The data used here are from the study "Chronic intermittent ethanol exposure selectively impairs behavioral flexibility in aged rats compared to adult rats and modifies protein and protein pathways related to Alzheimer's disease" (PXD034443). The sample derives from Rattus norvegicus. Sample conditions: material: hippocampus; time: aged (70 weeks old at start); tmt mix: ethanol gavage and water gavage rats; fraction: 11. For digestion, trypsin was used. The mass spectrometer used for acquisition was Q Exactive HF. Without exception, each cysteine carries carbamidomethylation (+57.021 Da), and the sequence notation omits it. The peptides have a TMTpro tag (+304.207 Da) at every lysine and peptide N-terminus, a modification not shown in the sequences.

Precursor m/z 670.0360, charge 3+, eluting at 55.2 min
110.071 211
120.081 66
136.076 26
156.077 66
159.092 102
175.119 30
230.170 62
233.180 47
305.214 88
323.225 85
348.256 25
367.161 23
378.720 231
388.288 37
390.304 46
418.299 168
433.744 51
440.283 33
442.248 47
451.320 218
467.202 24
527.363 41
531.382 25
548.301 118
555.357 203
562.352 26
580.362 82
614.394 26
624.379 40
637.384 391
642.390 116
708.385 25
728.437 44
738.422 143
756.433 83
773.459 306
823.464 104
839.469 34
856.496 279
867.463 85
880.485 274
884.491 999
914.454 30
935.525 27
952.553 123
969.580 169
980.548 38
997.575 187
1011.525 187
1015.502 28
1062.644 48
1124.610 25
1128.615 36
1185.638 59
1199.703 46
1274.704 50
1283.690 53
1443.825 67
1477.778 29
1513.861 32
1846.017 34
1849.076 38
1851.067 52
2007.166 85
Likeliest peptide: IHSNQIMGWGEK - firm, 99%
Mods: only the fixed ones; Elemental formula: C77[13C]14H144N20[15N]4O24S; Calculated mass: 2007.0857 Da; Matched intensity: 73%; Cleavages seen: 11 of 11; From protein: non-specific serine/threonine protein kinase (Tnik, A0A0G2K490); Location: 1289-1300; Observed mass: 2007.086 Da; Termini: one end was not made by the enzyme
Annotated peaks:
110.071 211 H immonium
120.081 66 ?
136.076 26 ?
156.077 66 ?
159.092 102 W immonium
175.119 30 ?
230.170 62 ?
233.180 47 ?
305.214 88 tag ion
323.225 85 ?
348.256 25 ?
367.161 23 ?
378.720 231 b4²⁺
388.288 37 ?
390.304 46 a1
418.299 168 b1
433.744 51 b5-H2O²⁺
440.283 33 ?
442.248 47 ?
451.320 218 y1
467.202 24 HSNQ internal
527.363 41 a2
531.382 25 ?
548.301 118 ?
555.357 203 b2
562.352 26 y2-H2O
580.362 82 y2
614.394 26 a3
624.379 40 b3-H2O
637.384 391 y3
642.390 116 b3
708.385 25 ?
728.437 44 a4
738.422 143 b4-H2O
756.433 83 b4
773.459 306 ?
823.464 104 y4
839.469 34 ?
856.496 279 a5
867.463 85 b5-NH3
880.485 274 y5
884.491 999 b5
914.454 30 ?
935.525 27 ?
952.553 123 ?
969.580 169 a6
980.548 38 b6-NH3
997.575 187 b6
1011.525 187 y6
1015.502 28 ?
1062.644 48 ?
1124.610 25 y7
1128.615 36 b7
1185.638 59 b8
1199.703 46 ?
1274.704 50 ?
1283.690 53 ?
1443.825 67 ?
1477.778 29 ?
1513.861 32 ?
1846.017 34 ?
1849.076 38 ?
1851.067 52 ?
2007.166 85 ?